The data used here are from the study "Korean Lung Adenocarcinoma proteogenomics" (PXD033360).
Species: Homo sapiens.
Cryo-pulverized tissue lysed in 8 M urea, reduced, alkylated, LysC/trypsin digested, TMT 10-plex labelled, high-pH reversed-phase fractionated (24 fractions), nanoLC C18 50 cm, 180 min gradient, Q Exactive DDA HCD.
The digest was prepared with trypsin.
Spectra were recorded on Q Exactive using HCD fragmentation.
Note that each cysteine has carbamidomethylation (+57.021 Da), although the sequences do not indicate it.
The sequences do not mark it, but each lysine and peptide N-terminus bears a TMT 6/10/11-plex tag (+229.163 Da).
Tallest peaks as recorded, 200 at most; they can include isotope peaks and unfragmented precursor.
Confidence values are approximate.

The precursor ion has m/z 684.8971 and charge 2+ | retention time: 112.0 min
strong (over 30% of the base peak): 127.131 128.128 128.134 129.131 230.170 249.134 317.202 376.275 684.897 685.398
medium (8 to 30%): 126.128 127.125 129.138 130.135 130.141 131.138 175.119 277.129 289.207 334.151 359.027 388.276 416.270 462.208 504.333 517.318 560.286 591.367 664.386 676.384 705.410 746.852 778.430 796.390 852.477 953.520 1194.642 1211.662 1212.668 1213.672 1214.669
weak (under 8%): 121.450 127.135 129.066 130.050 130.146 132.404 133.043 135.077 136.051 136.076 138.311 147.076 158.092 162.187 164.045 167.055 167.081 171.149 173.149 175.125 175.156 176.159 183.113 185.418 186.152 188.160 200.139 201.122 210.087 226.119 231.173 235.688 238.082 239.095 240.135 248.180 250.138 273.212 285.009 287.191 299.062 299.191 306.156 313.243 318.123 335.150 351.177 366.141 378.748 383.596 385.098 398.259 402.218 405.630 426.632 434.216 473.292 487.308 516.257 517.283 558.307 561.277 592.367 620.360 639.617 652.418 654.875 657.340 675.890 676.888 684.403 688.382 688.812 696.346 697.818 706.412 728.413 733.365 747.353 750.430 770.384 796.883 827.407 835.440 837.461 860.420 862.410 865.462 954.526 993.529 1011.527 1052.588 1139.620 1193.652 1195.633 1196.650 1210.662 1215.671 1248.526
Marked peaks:
376.275 y1 +K
504.333 y2 +Q
591.367 y3 +S
705.410 y4 +N
852.477 y5 +F
953.520 y6 +T
1052.588 y7 +V
317.202 b1 +S
416.270 b2 +V
517.318 b3 +T
664.386 b4 +F
778.430 b5 +N
865.462 b6 +S
487.308 y2-NH3
688.382 y4-NH3
398.259 b2-H2O
289.207 a1
388.276 a2
750.430 a5
837.461 a6
675.890 prec-H2O++
676.384 prec-NH3++
684.897 prec++
230.170 cleaved tag
126.128 tag reporter
127.125 tag reporter
127.131 tag reporter
127.135 tag reporter
128.128 tag reporter
128.134 tag reporter
129.131 tag reporter
129.138 tag reporter
130.135 tag reporter
130.141 tag reporter
130.146 tag reporter
131.138 tag reporter
231.173 cleaved tag M+1
592.367 y3 M+1
676.888 prec-NH3++ M+1
685.398 prec++ M+1
706.412 y4 M+1
954.526 y6 M+1
Rank 1: SVTFNSQK (prob. 99%)
Modifications: only the fixed ones | Elemental formula: C55[13C]8H103N13[15N]2O18 | Precursor mass error: -1.3 ppm | Share of listed intensity explained: 65% | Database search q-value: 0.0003